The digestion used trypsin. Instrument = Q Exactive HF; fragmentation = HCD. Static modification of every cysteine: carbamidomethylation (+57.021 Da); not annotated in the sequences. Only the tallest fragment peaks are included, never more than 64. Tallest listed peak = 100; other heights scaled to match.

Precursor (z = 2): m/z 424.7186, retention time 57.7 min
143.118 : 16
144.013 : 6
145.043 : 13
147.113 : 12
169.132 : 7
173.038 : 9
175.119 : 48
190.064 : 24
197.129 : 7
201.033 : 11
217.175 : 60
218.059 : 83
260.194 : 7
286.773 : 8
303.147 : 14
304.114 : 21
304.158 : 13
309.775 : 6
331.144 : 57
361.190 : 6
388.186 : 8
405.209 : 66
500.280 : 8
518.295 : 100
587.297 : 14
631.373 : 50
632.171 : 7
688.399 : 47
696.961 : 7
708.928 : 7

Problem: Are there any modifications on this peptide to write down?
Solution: No.

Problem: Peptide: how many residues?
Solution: A total of 7 residues.

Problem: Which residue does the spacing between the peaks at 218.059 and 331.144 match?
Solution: The separation is 113.085, consistent with leucine or isoleucine (L/I) at residue mass 113.084.

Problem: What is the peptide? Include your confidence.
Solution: CGLLTER (confidence 0.99)

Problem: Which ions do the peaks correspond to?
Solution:
- y1, 175.119
- a2, 190.064
- b2, 218.059
- a3, 303.147
- y2, 304.158
- b3, 331.144
- y3-NH3, 388.186
- y3, 405.209
- y4-H2O, 500.280
- y4, 518.295
- y5, 631.373
- y6, 688.399